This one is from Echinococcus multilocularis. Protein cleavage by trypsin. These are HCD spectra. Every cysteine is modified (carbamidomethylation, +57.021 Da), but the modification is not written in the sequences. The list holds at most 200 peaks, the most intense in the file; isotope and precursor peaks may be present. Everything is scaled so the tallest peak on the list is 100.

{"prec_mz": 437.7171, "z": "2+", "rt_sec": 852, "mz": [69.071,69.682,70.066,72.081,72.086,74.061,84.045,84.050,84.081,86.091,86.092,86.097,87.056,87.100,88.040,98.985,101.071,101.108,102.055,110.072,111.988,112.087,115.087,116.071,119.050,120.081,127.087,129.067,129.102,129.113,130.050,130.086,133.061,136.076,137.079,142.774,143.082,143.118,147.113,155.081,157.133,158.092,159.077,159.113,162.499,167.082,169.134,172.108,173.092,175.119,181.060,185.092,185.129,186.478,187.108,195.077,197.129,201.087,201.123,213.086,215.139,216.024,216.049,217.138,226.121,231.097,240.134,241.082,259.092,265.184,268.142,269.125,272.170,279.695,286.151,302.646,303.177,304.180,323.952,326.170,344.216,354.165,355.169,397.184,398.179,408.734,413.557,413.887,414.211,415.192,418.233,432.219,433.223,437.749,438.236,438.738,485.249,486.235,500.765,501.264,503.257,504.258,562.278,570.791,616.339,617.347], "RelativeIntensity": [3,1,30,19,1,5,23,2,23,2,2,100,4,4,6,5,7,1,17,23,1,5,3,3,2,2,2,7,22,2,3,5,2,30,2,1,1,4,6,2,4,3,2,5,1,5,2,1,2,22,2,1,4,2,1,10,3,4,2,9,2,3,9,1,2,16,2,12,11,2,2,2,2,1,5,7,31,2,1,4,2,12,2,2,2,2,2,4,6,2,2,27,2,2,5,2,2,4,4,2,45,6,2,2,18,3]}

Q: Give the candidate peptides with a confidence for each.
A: EELAEQR - 99%

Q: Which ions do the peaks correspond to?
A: y1 175.12, y2 303.18, y3 432.22, y4 503.26, y5 616.34, b2 259.09, y1-NH3 158.09, y2-NH3 286.15, y3-H2O 414.21, y3-NH3 415.19, y4-H2O 485.25, y4-NH3 486.24, b2-H2O 241.08, b3-H2O 354.17, a1 102.06, a2 231.10, LA-CO internal 157.13, AE-CO internal 173.09, LA internal 185.13, AE internal 201.09, imm. E-H2O 84.05, imm. L/I 86.10, imm. Q 101.07, imm. R-NH3 112.09, imm. R 129.11, imm. L/I iso1 87.10, y2 iso1 304.18, b3-H2O iso1 355.17, y3 iso1 433.22, y4 iso1 504.26, y5 iso1 617.35